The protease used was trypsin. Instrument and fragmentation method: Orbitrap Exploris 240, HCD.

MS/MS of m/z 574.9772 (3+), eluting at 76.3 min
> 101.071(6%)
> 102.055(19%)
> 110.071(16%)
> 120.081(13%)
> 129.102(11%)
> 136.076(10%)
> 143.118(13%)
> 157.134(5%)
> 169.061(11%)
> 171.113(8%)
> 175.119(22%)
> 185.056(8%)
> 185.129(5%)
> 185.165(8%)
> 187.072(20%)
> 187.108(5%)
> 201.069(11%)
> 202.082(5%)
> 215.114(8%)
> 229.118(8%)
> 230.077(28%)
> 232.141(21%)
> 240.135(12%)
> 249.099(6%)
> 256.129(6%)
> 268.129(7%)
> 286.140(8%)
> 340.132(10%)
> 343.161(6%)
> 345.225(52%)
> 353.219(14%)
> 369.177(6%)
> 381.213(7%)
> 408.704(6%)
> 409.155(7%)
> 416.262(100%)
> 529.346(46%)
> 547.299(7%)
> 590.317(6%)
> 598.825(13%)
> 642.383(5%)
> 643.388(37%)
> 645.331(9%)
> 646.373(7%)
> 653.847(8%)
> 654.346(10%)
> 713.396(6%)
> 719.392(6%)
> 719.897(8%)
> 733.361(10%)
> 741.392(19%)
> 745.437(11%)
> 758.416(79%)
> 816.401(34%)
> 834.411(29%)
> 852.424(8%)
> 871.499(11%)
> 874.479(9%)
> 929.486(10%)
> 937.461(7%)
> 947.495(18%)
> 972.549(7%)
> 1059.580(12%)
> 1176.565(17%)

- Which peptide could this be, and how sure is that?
  #1 EGVIQHSTIN(deam)NLAIGR - probable, 95%

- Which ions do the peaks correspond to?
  {"immonium Q": 101.071, "a1": 102.055, "immonium H": 110.071, "internal-IG-CO": 143.118, "internal-LA-CO": 157.134, "b2-H2O": 169.061, "internal-IG": 171.113, "y1": 175.119, "internal-LA": 185.129, "b2": 187.072, "internal-N(deam)N-CO": 202.082, "y2-NH3": 215.114, "internal-IN(deam)": 229.118, "internal-N(deam)N": 230.077, "y2": 232.141, "b3-H2O": 268.129, "b3": 286.140, "internal-IN(deam)N": 343.161, "y3": 345.225, "b4-H2O": 381.213, "y4": 416.262, "y5": 529.346, "y11++": 598.825, "y6": 643.388, "b12-H2O++": 645.331, "y12-H2O++": 653.847, "y12-H2O++ isotope": 654.346, "y13++": 719.392, "y13++ isotope": 719.897, "b7-H2O": 733.361, "y7-NH3": 741.392, "y7": 758.416, "b8-H2O": 834.411, "b8": 852.424, "y8": 871.499, "b9-H2O": 947.495, "y9": 972.549, "y10": 1059.580, "b11-H2O": 1176.565}

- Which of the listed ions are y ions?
  y1, y2, y3, y4, y5, y6, y7, y8, y9, y10, y11 and y13.

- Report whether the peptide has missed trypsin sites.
  The peptide contains none.